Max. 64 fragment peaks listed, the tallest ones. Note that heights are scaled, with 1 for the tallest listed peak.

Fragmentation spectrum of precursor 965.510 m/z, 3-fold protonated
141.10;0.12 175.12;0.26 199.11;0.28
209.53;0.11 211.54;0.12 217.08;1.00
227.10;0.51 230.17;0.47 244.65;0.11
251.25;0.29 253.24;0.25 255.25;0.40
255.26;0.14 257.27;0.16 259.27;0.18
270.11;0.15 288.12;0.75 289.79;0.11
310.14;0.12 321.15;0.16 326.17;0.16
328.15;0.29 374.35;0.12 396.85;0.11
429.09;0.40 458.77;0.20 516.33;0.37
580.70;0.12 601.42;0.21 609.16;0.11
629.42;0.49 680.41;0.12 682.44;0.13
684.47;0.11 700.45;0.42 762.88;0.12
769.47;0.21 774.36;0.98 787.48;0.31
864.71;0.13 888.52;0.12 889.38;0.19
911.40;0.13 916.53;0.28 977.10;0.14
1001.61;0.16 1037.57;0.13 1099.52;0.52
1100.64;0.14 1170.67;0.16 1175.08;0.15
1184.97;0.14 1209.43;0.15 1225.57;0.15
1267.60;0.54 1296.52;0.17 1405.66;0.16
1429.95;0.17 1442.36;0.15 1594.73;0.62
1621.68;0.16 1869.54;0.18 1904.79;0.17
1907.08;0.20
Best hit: TDAISAK(+229.16)LASLPETPAPIDWSYYR - 90%
PTMs: a TMT 6/10/11-plex tag on K7
Calculated mass: 2893.5065 Da
Intensity explained: 49%
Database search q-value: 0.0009
From protein: ATP synthase subunit d, mitochondrial (A0A3Q2EHS2)
Residues: 35-58
Measured neutral mass: 2893.508 Da
Order not shown by the fragments: T1-D2, I4-K7, L8-A9, S10-L11, P12-T14, P15-A16, P17-I18, W20-Y23
Matched peaks: 175.12 y1, 217.08 b2, 230.17 cleaved tag, 270.11 b3-18, 288.12 b3, 310.14 internal-PET-18, 321.15 y2-17, 326.17 internal-PID, 328.15 internal-PET, 458.77 b7(2+), 516.33 internal-SAK(+229.16), 629.42 internal-ISAK(+229.16), 774.36 y5, 889.38 y6, 916.53 b7, 1099.52 y8, 1100.64 b9, 1170.67 b10-17, 1267.60 y10, 1594.73 y13

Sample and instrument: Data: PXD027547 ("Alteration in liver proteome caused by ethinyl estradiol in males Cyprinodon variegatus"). Source organism: Cyprinodon variegatus. Recorded for this sample: run type: fraction series; material: liver; sex: male; TMT mix: 5 ethinyl estradiol 100 ng/L pools and 5 solvent control (DMSO) pools; time: 7 days exposure. The digestion used trypsin. What were the spectra measured on? LTQ Orbitrap Elite.